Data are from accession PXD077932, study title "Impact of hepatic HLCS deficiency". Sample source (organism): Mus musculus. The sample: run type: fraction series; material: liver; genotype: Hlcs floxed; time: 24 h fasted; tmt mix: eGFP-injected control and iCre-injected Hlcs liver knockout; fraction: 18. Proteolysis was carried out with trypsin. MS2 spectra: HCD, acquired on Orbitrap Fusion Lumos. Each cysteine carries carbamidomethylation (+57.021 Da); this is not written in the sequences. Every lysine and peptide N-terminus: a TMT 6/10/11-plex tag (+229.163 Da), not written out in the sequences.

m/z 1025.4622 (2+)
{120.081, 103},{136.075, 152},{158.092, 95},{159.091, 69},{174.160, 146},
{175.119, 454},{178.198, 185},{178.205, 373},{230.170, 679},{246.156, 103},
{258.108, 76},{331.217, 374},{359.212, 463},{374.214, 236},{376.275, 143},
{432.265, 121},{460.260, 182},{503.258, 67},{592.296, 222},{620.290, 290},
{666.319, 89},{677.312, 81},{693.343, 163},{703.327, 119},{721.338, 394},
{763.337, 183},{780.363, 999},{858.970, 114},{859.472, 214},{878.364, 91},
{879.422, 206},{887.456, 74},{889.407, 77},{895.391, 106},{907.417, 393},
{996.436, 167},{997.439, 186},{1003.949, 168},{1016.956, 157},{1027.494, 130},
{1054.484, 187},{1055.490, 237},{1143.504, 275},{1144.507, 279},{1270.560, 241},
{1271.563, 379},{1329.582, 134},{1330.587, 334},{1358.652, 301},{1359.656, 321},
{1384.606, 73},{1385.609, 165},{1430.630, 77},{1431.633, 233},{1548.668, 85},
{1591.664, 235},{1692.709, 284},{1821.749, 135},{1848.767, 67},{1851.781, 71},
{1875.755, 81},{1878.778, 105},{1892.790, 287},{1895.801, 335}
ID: ETCTWFTDNYEQAR (prob. 0.99)
Modified residues: only the fixed ones | Formula: C86[13C]4H129N22[15N]O30S | Bond coverage: 13 of 13 | Precursor neutral mass: 2048.910 Da
Fragment matches:
* 120.081 = imm(F)
* 136.075 = imm(Y)
* 158.092 = y1-NH3
* 159.091 = imm(W)
* 175.119 = y1
* 230.170 = whole tag
* 246.156 = y2
* 258.108 = int. EQ
* 331.217 = a1
* 359.212 = b1
* 374.214 = y3
* 432.265 = a2
* 460.260 = b2
* 503.258 = y4
* 592.296 = a3
* 620.290 = b3
* 666.319 = y5
* 693.343 = a4
* 703.327 = b4-H2O
* 721.338 = b4
* 763.337 = y6-NH3
* 780.363 = y6
* 878.364 = y7-NH3
* 879.422 = a5
* 889.407 = b5-H2O
* 895.391 = y7
* 907.417 = b5
* 996.436 = y8
* 997.439 = y8 isotope
* 1016.956 = precursor-NH3^2+
* 1054.484 = b6
* 1055.490 = b6 isotope
* 1143.504 = y9
* 1144.507 = y9 isotope
* 1270.560 = b8
* 1329.582 = y10
* 1384.606 = b9
* 1430.630 = y11